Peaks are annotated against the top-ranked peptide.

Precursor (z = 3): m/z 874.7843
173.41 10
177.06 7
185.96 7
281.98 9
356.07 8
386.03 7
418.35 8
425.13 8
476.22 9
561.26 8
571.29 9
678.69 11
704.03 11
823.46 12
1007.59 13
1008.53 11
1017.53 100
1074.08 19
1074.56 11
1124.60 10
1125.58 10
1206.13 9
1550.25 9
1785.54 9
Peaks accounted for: 476.22 [b4+], 571.29 [b5-H2O+], 823.46 [y7+], 1007.59 [y9+], 1008.53 [y18-H2O++], 1017.53 [y18++], 1074.08 [y19++], 1124.60 [y20++], 1206.13 [y21++]
Possible peptides:
  NPYTLPATWDDDLLAILMHVRPA [highly likely]
Mods: none | Calculated mass: 2621.3312 Da | Precursor mass error: -0.0 ppm | Explained intensity: 59% | Bond coverage: 6 of 22 | From protein: Oligopeptide-binding protein AppA (appA2, A0A0D8FSY8) | Organism: Ferrimicrobium acidiphilum

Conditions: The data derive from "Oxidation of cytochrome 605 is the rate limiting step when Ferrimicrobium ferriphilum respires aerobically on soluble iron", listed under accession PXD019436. Taxon: Ferrimicrobium acidiphilum DSM 19497. Experimental condition: strain: DSM 19497; material: cells. Proteins were subjected to digestion with trypsin. MS/MS on Orbitrap Fusion, fragmentation by HCD.